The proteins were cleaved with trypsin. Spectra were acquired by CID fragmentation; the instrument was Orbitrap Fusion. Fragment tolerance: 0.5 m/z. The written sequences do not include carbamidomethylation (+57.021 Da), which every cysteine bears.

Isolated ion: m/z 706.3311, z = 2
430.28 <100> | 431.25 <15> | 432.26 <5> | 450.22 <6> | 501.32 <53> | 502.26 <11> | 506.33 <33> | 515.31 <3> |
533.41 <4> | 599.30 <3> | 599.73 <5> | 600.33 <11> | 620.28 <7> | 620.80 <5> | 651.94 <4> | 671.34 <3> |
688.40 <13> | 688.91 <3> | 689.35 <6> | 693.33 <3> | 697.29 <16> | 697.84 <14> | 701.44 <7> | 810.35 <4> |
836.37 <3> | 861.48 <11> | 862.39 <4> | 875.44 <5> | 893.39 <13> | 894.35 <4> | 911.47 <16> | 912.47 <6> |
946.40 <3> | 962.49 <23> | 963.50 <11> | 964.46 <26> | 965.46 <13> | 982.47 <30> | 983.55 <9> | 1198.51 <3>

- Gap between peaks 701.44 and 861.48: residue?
  The spacing of 160.04 matches cysteine (C) with carbamidomethylation, whose residue mass is 160.03.

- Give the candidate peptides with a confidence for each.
  TAGGYTCTVAPGTR, 0.99

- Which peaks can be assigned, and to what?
  - 430.28: y_4
- 501.32: y_5
- 982.47: b_10
- 964.46: b_10-18
- 962.49: y_9
- 911.47: b_9
- 697.29: parent-18(2+)
- 965.46: b_10-18 13C
- 893.39: b_9-18
- 600.33: y_6
- 861.48: y_8
- 963.50: y_9 13C
- 502.26: y_5 13C
- 983.55: b_10 13C
- 701.44: y_7
- 620.28: y_12(2+)
- 912.47: b_9 13C
- 450.22: b_5
- 894.35: b_9-18 13C
- 862.39: y_8 13C
- 533.41: b_6-18
- 693.33: b_7-18

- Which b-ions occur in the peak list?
  b5, b9 and b10.

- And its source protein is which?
  GST C-terminal domain-containing protein (AB1Y20_000198, A0AB34K7T5), residues 52 to 65.

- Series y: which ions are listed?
  y4, y5, y6, y7, y8, y9 and y12.